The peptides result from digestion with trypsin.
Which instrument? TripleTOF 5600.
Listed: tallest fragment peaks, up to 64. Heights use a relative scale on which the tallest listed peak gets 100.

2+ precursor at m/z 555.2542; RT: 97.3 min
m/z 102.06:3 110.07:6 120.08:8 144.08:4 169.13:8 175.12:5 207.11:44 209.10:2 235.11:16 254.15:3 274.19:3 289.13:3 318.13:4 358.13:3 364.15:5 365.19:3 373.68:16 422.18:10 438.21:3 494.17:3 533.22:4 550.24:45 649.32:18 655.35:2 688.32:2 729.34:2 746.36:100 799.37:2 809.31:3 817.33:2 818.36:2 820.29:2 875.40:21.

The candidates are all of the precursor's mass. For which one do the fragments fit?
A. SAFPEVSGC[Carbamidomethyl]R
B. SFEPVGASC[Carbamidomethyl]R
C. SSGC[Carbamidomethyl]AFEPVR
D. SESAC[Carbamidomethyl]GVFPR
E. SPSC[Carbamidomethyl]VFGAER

SFEPVGASC[Carbamidomethyl]R, choice B.

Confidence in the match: near certain
Explained peaks: 746.36: y_7, 550.24: y_5, 207.11: a_2, 875.40: y_8, 649.32: y_6, 373.68: y_7(2+), 235.11: b_2, 422.18: y_3, 120.08: F immonium, 175.12: y_1, 364.15: b_3, 533.22: y_5-NH3, 438.21: y_8(2+), 688.32: b_7, 729.34: y_7-NH3